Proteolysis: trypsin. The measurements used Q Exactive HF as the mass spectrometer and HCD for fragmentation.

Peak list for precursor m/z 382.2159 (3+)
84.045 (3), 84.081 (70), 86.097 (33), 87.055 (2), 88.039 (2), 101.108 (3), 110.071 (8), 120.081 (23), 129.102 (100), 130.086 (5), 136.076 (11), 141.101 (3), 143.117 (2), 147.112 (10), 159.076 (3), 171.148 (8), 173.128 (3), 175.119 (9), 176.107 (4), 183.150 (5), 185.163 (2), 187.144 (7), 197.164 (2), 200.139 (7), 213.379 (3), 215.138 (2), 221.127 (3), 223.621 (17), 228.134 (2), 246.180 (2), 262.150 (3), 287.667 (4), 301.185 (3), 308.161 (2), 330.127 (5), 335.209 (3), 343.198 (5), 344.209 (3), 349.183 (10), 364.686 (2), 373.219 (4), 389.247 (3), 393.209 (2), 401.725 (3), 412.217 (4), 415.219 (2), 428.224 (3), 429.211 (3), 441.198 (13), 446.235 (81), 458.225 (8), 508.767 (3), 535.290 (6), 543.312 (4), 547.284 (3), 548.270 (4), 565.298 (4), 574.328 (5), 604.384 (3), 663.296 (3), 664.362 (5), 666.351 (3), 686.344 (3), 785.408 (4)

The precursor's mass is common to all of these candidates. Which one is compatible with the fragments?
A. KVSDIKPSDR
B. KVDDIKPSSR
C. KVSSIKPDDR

Answer B: KVDDIKPSSR. Matched b and y ion counts: 3 for A, 12 for B and 2 for C.

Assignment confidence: 0.99
Ions assigned: y4 at 446.235; immonium K-NH3 at 84.081; immonium L/I at 86.097; y4(2+) at 223.621; b4-NH3 at 441.198; y3 at 349.183; y1 at 175.119; b4 at 458.225; y5 at 574.328; internal VDD at 330.127; b3 at 343.198; y7-NH3 at 785.408; y5(2+) at 287.667; y4-H2O at 428.224; y6(2+) at 344.209; y4-NH3 at 429.211; y9(2+) at 508.767; y6-H2O(2+) at 335.209; y2 at 262.150; y7(2+) at 401.725; a1 at 101.108; y7-NH3(2+) at 393.209; immonium D at 88.039